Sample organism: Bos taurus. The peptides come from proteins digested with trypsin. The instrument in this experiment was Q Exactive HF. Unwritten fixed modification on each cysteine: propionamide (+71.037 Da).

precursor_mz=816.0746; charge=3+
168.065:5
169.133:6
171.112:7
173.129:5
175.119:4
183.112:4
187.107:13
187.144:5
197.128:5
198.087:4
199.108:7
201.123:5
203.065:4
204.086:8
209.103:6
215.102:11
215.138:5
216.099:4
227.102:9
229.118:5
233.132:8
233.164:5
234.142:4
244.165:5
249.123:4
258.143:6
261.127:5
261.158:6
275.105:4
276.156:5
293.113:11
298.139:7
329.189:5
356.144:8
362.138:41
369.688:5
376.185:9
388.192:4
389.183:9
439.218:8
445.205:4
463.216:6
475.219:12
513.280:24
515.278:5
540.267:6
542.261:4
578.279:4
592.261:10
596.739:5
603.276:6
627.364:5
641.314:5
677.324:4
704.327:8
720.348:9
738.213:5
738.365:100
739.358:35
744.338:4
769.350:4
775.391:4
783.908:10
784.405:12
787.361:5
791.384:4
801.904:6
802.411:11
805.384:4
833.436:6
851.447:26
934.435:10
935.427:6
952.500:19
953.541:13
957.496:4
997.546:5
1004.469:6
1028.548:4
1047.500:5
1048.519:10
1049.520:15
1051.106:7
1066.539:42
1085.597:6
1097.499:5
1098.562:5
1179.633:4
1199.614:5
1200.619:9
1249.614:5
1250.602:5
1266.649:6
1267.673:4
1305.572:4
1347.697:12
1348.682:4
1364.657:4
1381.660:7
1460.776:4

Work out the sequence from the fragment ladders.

A neutral mass of 2445.202 Da follows from the precursor at m/z 816.0746 with charge 3+.

We read the y series from the C-terminus, starting from water plus a proton (19.018):
y2 276.156: +257.138 = tentatively E + K, or R + T, order unknown
y3 439.218: +163.062 = Y
y4 540.267: +101.049 = T
y5 641.314: +101.047 = T
y6 738.365: +97.051 = P
y7 851.447: +113.082 = L/I
y8 952.500: +101.053 = T
y9 1066.539: +114.039 = N
y10 1179.633: +113.094 = L/I
y11 1266.649: +87.016 = S
y12 1381.660: +115.011 = D
Going from the last y ion to the whole peptide (MH+): 1064.55 = an open gap

b ions in order from the N-terminus, measured from a proton (1.007):
b2 215.102: +214.095 = tentatively D + V, order unknown
b3 362.138: +147.036 = M(+15.99)
b4 475.219: +113.081 = L/I
b5 603.276: +128.057 = Q
b6 704.327: +101.051 = T
b7 805.384: +101.057 = T

From b 805.384, y 1381.660 and the neutral mass: 260.17 = an open gap

Result: <gap 214.095>M[Oxidation]LQTT<gap 260.17>DSLNTLPTTY<gap 257.138>, incomplete where a mass is shown. Mass does not tell L from I, so L stands for either.

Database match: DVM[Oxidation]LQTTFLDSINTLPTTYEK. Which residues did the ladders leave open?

214.095 = DV (calculated 214.095)
260.17 = FL (calculated 260.152)
257.138 = EK (calculated 257.138)
Its calculated mass is 2445.199 Da, and the precursor gives 2445.202.

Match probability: 99%
Ion assignments: 171.11 [int. PT-CO] | 173.13 [int. SI-CO] | 183.11 [int. SI-H2O] | 187.11 [a2] | 187.14 [int. TL-CO] | 197.13 [int. TL-H2O] | 198.09 [int. NT-H2O] | 199.11 [int. PT] | 201.12 [int. SI] | 203.07 [int. DS] | 215.10 [b2] | 215.14 [int. TL] | 216.10 [int. NT] | 229.12 [int. LD] | 233.13 [int. M[Oxidation]L-CO] | 233.16 [int. FL-CO] | 249.12 [int. TF] | 258.14 [y2-H2O] | 261.13 [int. M[Oxidation]L] | 261.16 [int. FL] | 275.11 [int. YE-H2O] | 276.16 [y2] | 293.11 [int. YE] | 298.14 [b3-CH4SO] | 362.14 [b3] | 369.69 [y6(2+)] | 376.19 [int. FLD] | 389.18 [int. M[Oxidation]LQ] | 439.22 [y3] | 463.22 [int. FLDS] | 475.22 [b4] | 540.27 [y4] | 592.26 [int. PTTYE] | 603.28 [b5] | 641.31 [y5] | 704.33 [b6] | 720.35 [y6-H2O] | 738.37 [y6] | 787.36 [b7-H2O] | 805.38 [b7] | 833.44 [y7-H2O] | 851.45 [y7] | 934.44 [b8-H2O] | 935.43 [b8-NH3] | 952.50 [y8] | 1047.50 [b9-H2O] | 1048.52 [b9-NH3] | 1049.52 [y9-NH3] | 1066.54 [y9] | 1179.63 [y10] | 1249.61 [y11-NH3] | 1266.65 [y11] | 1364.66 [y12-NH3] | 1381.66 [y12]